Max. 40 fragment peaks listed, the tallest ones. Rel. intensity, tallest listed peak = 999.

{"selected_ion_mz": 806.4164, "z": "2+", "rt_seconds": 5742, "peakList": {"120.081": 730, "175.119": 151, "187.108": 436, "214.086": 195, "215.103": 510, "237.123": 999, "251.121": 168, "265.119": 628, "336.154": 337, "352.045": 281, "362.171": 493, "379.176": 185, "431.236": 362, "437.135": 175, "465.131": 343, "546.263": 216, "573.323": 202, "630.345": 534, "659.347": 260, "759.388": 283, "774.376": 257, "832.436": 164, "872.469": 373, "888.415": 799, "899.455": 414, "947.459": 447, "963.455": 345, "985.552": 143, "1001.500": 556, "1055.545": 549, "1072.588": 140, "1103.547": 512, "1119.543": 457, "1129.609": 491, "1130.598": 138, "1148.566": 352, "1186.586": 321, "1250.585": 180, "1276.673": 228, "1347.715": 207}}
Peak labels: 573.323 = y5, 630.345 = y6 +G, 759.388 = y7 +E, 872.469 = y8 +L, 985.552 = y9 +I, 1072.588 = y10 +S, 1129.609 = y11 +G, 1276.673 = y12 +F, 1347.715 = y13 +A, 265.119 = b2 +TY, 336.154 = b3 +A, 237.123 = a2, 120.081 = imm(F)
Sequence: TYAFGSILEGPTIDK
Conf.: firm
Formula: C74H114N16O24 | Precursor error: -0.6 ppm | Intensity explained: 36% | Bonds covered: 9 of 14 | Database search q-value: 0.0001

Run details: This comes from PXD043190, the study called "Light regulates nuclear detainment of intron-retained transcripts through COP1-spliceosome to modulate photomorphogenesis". This one is from Arabidopsis thaliana. Sample conditions: genotype: DCS3 overexpression (HA tag); treatment: immunoprecipitation bait DCS3 (HA tag). Digestion was done with trypsin. Instrument: Orbitrap Fusion, HCD.